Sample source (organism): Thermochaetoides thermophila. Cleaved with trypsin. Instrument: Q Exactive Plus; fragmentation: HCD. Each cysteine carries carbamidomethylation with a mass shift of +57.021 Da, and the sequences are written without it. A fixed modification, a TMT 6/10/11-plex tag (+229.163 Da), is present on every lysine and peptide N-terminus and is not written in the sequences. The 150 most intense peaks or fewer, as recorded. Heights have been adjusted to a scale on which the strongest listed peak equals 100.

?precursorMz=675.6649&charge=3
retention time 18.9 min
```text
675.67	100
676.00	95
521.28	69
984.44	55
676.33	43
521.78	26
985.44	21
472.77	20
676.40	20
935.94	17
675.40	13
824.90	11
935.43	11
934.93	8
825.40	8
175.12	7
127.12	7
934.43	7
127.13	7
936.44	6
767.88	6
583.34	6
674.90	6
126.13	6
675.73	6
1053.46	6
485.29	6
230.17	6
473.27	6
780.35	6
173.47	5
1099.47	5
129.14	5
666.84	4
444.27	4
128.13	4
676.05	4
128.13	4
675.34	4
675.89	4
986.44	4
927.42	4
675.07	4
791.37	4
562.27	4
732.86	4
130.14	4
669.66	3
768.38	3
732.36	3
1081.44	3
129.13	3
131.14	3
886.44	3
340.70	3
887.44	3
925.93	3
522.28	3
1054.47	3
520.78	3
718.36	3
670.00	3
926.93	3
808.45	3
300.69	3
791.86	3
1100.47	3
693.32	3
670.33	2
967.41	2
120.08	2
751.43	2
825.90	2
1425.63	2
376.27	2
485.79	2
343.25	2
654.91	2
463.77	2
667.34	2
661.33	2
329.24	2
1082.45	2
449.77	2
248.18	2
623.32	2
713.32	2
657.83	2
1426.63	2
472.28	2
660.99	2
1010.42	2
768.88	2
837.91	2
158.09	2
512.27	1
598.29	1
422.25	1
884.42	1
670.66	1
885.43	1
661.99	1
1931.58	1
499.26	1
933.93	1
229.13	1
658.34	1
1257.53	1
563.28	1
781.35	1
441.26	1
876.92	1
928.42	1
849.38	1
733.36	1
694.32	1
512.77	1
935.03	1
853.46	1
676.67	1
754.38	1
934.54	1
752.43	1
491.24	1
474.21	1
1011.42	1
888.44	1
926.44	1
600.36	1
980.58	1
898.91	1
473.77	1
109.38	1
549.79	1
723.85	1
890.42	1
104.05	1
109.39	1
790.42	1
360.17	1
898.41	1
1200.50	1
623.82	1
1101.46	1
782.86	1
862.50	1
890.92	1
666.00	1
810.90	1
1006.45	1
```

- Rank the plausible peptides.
  VDRPAGTN(+0.98)GFSMANMAR
How sure: confident, 99%
Next best: none

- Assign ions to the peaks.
  * 104.05 = immonium M
* 120.08 = immonium F
* 126.13 = reporter
* 127.12 = reporter
* 127.13 = reporter
* 128.13 = reporter
* 128.13 = reporter
* 129.13 = reporter
* 129.14 = reporter
* 130.14 = reporter
* 131.14 = reporter
* 158.09 = y1-NH3
* 175.12 = y1
* 229.13 = y2-NH3
* 230.17 = whole tag
* 300.69 = b3++
* 329.24 = b1
* 340.70 = b4-NH3++
* 360.17 = y3-NH3
* 444.27 = b2
* 463.77 = b7++
* 474.21 = y4-NH3
* 491.24 = y4
* 512.27 = b8-H2O++
* 512.77 = b8-H2O++ iso1
* 521.28 = b8++
* 521.78 = b8++ iso1
* 522.28 = b8++ iso2
* 549.79 = b9++
* 562.27 = y5
* 563.28 = y5 iso1
* 583.34 = b3-NH3
* 600.36 = b3
* 623.32 = b10++
* 623.82 = b10++ iso1
* 657.83 = b11-H2O++
* 658.34 = b11-H2O++ iso1
* 666.84 = b11++
* 667.34 = b11++ iso1
* 669.66 = p-H2O+++
* 670.00 = p-H2O+++ iso1
* 670.33 = p-H2O+++ iso2
* 670.66 = p-H2O+++ iso3
* 675.67 = p+++
* 676.00 = p+++ iso1
* 676.33 = p+++ iso2
* 676.67 = p+++ iso3
* 693.32 = y6
* 694.32 = y6 iso1
* 713.32 = y14++
* 723.85 = b12-NH3++
* 732.36 = b12++
* 732.86 = b12++ iso1
* 733.36 = b12++ iso2
* 751.43 = b5-NH3
* 752.43 = b5-NH3 iso1
* 767.88 = b13++
* 768.38 = b13++ iso1
* 768.88 = b13++ iso2
* 780.35 = y7
* 781.35 = y7 iso1
* 782.86 = y15-NH3++
* 791.37 = y15++
* 791.86 = y15++ iso1
* 808.45 = b6-NH3
* 824.90 = b14++
* 825.40 = b14++ iso1
* 825.90 = b14++ iso2
* 890.42 = b15++
* 890.92 = b15++ iso1
* 925.93 = b16++
* 927.42 = y8
* 928.42 = y8 iso1
* 967.41 = y9-NH3
* 984.44 = y9
* 985.44 = y9 iso1
* 986.44 = y9 iso2
* 1081.44 = y10-H2O
* 1082.45 = y10-H2O iso1
* 1099.47 = y10
* 1100.47 = y10 iso1
* 1101.46 = y10 iso2
* 1200.50 = y11
* 1257.53 = y12
* 1425.63 = y14
* 1426.63 = y14 iso1